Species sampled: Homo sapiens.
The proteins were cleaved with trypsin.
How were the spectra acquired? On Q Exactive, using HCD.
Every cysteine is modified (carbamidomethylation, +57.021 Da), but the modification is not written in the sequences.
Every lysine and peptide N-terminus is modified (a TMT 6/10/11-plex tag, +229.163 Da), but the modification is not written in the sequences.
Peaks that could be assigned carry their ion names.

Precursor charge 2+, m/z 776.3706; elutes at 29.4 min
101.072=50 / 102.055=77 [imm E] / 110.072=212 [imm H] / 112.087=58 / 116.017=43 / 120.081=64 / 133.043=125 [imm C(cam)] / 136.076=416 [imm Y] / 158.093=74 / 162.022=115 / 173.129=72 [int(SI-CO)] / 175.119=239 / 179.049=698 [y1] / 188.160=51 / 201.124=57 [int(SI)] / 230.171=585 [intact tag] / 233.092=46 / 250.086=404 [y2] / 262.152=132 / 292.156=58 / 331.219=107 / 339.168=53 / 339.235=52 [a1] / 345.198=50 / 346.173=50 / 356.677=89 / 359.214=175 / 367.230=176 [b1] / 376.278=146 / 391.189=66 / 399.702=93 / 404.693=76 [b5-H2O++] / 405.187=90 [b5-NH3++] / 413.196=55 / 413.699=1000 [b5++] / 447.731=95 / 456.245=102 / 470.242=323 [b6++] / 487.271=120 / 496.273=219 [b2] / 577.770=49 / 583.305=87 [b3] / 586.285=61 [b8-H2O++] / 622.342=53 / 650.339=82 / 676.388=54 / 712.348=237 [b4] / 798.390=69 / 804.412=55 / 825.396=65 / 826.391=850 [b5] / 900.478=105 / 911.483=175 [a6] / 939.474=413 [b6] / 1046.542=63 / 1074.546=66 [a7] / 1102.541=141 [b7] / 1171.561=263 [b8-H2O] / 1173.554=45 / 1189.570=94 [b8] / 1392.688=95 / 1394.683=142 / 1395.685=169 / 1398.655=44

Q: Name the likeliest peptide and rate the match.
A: HESENLYSIAC (confidence 0.99)

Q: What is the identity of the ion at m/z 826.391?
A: The annotation at m/z 826.391 is b5, which stands for the first 5 residues (HESEN), charge 1+.

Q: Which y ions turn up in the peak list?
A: y1 and y2.

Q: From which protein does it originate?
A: Collagen alpha-2(VI) chain (COL6A2, P12110), residues 767 to 777.